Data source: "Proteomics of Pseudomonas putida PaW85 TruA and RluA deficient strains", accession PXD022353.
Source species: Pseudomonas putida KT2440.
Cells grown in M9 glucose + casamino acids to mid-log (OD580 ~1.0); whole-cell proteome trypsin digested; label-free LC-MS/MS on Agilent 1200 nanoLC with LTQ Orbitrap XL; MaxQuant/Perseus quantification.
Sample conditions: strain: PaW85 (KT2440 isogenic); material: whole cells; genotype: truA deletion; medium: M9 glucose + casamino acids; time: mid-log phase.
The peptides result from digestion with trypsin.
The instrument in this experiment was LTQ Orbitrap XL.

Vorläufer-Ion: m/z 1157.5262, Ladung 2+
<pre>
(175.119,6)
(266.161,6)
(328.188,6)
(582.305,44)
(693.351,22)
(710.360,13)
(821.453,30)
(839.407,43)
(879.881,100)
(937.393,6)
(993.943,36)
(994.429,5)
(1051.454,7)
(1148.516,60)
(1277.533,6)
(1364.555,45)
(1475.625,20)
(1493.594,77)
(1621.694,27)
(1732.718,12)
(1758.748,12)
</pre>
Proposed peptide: LVDIDHKESYC[Carbamidomethyl]DEQPFYR
Est. probability: 0.99
Share of listed intensity explained: 99%
Bonds covered: 12 of 17
Protein: tRNA uridine(34) hydroxylase (trhO, Q88M17)
Location: 70-87
Taxon: Pseudomonas putida
Peak labels:
mz,ion
879.88,y13²⁺
1493.59,y11
1148.52,prec-H2O²⁺
1364.56,y10
582.31,y4
839.41,y6
993.94,y15²⁺
821.45,b7
1621.69,y12
693.35,b6
1475.63,b12
710.36,y5
1758.75,y13
1732.72,b14
1051.45,y16²⁺
937.39,y14²⁺
1277.53,y9
266.16,internal-HK
175.12,y1
328.19,b3